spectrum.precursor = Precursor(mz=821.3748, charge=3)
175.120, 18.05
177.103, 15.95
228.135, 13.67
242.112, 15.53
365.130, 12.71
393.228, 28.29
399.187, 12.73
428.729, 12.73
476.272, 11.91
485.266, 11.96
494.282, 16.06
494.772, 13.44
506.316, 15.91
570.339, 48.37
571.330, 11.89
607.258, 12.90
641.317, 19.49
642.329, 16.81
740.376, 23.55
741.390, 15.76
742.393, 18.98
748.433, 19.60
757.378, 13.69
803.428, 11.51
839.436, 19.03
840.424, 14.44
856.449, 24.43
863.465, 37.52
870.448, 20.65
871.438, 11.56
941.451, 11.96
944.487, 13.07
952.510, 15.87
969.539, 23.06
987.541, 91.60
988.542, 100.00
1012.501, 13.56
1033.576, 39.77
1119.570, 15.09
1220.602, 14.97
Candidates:
1) [Carbamidomethyl]-FC[Carbamidomethyl]LEGM[Oxidation]EESGSEGLDELIFAR [40%]
2) none of these [60%]
Fragment annotation: 1033.576 [y9]; 863.465 [y7]; 393.228 [y3]; 748.433 [y6]; 175.120 [y1]; 177.103 [a1]; 506.316 [y4]; 607.258 [b4]; 365.130 [b2]

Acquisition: Organism(s): Homo sapiens. Digested with trypsin. Peptides were fragmented with HCD and the spectra were recorded on Q Exactive HF.